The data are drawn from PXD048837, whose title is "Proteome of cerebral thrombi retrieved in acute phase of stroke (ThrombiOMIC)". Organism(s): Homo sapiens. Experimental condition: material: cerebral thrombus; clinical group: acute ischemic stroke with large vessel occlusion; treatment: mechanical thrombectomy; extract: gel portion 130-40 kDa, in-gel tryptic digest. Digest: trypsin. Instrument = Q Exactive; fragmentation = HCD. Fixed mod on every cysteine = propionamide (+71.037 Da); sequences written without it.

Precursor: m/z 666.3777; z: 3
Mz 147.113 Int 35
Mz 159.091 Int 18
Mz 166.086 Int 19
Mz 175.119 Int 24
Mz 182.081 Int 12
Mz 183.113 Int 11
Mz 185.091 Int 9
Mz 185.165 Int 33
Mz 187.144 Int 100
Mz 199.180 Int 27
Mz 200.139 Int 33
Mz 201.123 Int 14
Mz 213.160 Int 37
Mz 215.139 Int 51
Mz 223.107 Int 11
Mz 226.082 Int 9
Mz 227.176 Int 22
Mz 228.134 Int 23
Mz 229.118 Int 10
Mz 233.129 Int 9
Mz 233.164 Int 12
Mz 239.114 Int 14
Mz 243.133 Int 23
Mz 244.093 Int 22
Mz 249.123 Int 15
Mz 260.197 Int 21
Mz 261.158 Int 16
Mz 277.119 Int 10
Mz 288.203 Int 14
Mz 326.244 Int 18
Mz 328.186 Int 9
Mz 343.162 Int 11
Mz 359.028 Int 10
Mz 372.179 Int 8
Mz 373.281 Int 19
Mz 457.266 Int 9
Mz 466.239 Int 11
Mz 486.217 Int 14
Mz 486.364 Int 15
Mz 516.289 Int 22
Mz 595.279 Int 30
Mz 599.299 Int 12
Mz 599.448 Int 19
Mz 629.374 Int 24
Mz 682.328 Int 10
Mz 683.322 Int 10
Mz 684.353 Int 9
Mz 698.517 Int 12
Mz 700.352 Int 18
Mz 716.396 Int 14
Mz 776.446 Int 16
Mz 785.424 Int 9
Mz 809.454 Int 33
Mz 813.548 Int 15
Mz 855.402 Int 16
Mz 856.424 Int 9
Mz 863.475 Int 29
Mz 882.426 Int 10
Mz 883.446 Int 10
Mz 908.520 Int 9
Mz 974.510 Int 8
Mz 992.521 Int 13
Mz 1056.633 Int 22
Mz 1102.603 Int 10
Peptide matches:
#1 TILEENIQDQDVLLLIK, probability 0.99
Formula: C89H153N21O30
Calculated monoisotopic mass: 1996.1092 Da
Precursor mass error: +1.0 ppm
Explained intensity: 35%
Bonds covered: 11 of 16
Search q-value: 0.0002
Protein match: Ubiquitin-associated domain-containing protein 1 (UBAC1, Q9BSL1)
Organism: Homo sapiens
Peak identities:
187.14	y3++
215.14	b2
147.11	y1
1056.63	y9
260.20	y2
599.45	y5
373.28	y3
700.35	b6
326.24	internal VLL
813.55	y7
486.36	y4
486.22	internal LEEN
698.52	y6
343.16	internal QDV
683.32	b6-NH3
328.19	internal DVL
457.27	b4
372.18	internal LEE
Probable second peptide in the scan: THNLEPYFESFINNLR [z=3] - y1 175.12, b2 239.11, y2 288.20, b4 466.24, y4 516.29, y5 629.37, y6 776.45, b7 855.40, y7 863.48, y8 992.52